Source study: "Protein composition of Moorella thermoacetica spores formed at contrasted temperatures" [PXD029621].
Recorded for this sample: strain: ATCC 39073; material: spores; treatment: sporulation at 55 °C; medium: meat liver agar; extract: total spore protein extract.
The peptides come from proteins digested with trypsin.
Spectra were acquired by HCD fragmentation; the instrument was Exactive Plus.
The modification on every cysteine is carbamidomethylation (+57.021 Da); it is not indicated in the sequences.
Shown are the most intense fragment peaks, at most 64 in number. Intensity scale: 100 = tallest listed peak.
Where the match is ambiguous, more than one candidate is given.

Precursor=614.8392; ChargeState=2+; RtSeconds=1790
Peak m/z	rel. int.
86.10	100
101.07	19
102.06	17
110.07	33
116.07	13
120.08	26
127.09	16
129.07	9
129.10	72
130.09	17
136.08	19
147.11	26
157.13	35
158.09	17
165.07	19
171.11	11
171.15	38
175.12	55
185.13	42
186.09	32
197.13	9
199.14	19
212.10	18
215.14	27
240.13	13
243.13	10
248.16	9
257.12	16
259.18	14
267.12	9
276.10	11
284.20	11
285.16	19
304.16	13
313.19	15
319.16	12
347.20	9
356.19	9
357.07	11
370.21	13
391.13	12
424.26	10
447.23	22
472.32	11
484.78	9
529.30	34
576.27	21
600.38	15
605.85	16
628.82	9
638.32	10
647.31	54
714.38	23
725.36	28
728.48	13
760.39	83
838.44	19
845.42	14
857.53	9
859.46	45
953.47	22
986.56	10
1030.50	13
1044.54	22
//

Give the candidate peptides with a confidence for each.
LAGQVLAESGQR
Reliability: very likely

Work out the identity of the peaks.
175.12 = y1, 447.23 = y4, 576.27 = y5, 647.31 = y6, 760.39 = y7, 859.46 = y8, 1044.54 = y10, 185.13 = b2, 370.21 = b4, 158.09 = y1-NH3, 157.13 = a2, 257.12 = internal-AGQ, 284.20 = internal-VLA, 285.16 = internal-GQV, 356.19 = internal-AGQV, 86.10 = imm. L/I, 101.07 = imm. Q, 102.06 = imm. E
Likely also present: M[Oxidation]QDLSYQATR, charge 2, m/z 614.78; its peaks: 276.10 = b2, 347.20 = y3, 391.13 = b3, 638.32 = y5, 725.36 = y6, 838.44 = y7, 953.47 = y8